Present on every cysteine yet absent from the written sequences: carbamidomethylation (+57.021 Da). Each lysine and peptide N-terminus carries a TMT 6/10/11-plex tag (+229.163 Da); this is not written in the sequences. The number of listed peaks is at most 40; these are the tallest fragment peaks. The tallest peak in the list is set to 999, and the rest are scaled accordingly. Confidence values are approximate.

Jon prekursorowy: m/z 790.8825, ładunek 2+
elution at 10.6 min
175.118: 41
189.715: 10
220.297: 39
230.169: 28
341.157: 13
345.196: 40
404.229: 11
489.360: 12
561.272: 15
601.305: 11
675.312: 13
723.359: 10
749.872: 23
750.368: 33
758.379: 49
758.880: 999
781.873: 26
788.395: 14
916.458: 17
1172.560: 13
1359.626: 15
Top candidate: DSENLQGGM(+15.99)ASAR (fairly confident)
Molecular formula: C59[13C]4H106N19[15N]O25S
Calculated monoisotopic mass: 1579.7463 Da
Backbone bonds with an ion: 7 of 12
Fragment assignments: y1 at 175.118, intact tag at 230.169, b1 at 345.196, y4 at 404.229, b3 at 561.272, y7-64 at 601.305, b4 at 675.312, precursor-64(2+) at 758.880, precursor-18(2+) at 781.873, b5 at 788.395, b6 at 916.458, y12-64 at 1172.560

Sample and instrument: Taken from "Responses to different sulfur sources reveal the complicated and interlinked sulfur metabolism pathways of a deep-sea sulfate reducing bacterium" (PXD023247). Sampled organism(s): Oceanidesulfovibrio marinus. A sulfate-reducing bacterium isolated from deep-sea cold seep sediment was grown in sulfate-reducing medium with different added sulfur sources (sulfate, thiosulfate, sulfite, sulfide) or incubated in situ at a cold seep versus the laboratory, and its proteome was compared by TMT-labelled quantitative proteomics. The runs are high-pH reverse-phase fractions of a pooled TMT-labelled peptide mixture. Recorded for this sample: run type: fraction series; strain: CS1; material: cells. The proteins were cleaved with trypsin. Spectra were recorded on Q Exactive Plus using HCD fragmentation.